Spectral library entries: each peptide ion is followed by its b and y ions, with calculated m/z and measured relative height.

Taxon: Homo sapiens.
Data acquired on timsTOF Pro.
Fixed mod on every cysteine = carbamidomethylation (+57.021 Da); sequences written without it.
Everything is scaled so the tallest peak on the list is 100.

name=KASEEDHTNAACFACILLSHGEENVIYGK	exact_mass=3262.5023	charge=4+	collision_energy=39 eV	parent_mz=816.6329
367.198   100 y3
399.175   62 b7²⁺
449.699   37 b8²⁺
480.282   83 y4
504.753   89 y9²⁺
542.239   85 b10²⁺
573.283   39 y10²⁺
577.757   56 b11²⁺
616.799   26 y11²⁺
657.773   62 b12²⁺
660.284   30 b6
673.341   28 y12²⁺
693.393   41 y6
729.883   22 y13²⁺
797.342   52 b7
901.959   27 y16²⁺
951.478   62 y8
975.493   23 y17²⁺
1055.508   38 y18²⁺
1083.470   30 b10
1091.027   41 y19²⁺
1145.559   10 y10
$$$$

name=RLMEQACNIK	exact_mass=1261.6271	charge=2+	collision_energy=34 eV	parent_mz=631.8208
260.197   81 y2
374.240   32 y3
401.233   100 b3
530.276   66 b4
658.334   96 b5
729.371   78 b6
733.366   29 y6
862.409   35 y7
889.402   47 b7
993.449   27 y8
1003.445   54 b8
1116.529   27 b9
$$$$

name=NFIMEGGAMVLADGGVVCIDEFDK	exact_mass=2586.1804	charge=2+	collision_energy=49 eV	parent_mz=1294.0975
375.203   100 b3
409.208   90 y3
506.243   49 b4
635.286   72 b5
653.278   74 y5
692.307   33 b6
749.329   48 b7
766.362   17 y6
820.366   83 b8
926.392   52 y7
951.406   32 b9
1025.461   30 y8
1050.475   70 b10
1163.559   17 b11
1238.572   38 y11
1349.623   14 b13
1353.599   35 y12
1537.720   14 y14
$$$$

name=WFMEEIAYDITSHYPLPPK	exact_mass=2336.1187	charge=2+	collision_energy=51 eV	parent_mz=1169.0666
334.155   100 b2
341.218   78 y3
465.195   31 b3
551.355   38 y5
594.238   62 b4
714.419   68 y6
723.281   49 b5
836.365   47 b6
907.402   35 b7
1039.557   77 y9
1070.465   55 b8
1185.492   34 b9
1267.668   73 y11
1430.731   14 y12
$$$$